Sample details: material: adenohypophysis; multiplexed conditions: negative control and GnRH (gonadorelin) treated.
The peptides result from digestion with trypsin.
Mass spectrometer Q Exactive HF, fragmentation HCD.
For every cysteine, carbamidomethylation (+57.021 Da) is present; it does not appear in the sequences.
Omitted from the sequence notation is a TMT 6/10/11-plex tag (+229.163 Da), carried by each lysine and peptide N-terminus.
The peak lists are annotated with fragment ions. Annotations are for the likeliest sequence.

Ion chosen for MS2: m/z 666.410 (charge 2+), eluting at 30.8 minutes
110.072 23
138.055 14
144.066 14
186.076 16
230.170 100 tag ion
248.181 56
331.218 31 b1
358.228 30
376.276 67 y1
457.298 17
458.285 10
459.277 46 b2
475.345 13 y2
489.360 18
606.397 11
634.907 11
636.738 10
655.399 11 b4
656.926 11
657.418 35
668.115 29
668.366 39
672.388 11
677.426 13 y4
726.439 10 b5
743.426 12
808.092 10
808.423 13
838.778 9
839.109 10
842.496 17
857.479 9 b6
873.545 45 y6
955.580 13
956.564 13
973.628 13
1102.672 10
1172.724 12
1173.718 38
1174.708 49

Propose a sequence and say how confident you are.
TQPVAMVK
Confidence: confident
Could also be: none found

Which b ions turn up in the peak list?
b1, b2, b4, b5 and b6.

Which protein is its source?
PML nuclear body scaffold (Pml, F1M589), residues 491 to 498 (not unique: other genes encoding it, 1).

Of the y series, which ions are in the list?
y1, y2, y4 and y6.